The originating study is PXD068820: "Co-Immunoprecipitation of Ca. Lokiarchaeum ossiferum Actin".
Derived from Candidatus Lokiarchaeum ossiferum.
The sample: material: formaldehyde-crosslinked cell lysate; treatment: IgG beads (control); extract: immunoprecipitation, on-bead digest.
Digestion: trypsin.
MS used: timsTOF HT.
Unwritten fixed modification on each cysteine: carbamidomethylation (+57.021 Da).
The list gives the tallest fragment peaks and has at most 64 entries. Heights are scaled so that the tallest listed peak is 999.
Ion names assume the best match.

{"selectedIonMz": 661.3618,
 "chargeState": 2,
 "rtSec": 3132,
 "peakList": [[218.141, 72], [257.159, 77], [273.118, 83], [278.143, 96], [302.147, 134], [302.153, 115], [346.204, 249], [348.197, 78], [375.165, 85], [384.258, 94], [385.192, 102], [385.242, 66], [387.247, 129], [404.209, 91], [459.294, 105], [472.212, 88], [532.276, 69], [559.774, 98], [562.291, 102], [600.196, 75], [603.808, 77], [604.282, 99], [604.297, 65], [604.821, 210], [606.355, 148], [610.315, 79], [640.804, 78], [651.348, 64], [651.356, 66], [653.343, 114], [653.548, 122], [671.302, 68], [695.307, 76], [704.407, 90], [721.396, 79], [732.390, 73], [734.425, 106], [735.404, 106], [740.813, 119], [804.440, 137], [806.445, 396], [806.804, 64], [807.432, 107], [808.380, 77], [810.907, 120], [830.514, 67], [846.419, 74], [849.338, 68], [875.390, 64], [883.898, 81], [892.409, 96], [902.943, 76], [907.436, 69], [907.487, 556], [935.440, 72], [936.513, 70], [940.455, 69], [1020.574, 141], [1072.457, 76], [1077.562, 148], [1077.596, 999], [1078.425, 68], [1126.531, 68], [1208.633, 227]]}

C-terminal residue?
Lysine, symbol K.

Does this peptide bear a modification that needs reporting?
Negative.

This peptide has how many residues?
The peptide is 12 residues long.

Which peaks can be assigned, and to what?
y3 346.20
y4 459.29
y5 606.36
y6 735.40
y7 806.45
y8 907.49
y9 1020.57
y10 1077.60
y11 1208.63
y11 2+ 604.82
b3 302.15
y2-H2O 257.16

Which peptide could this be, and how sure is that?
IMGLTAEFLAQK 99%

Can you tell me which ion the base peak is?
m/z 1077.596 is due to y10, that is, the last 10 residues (GLTAEFLAQK), charge 1+.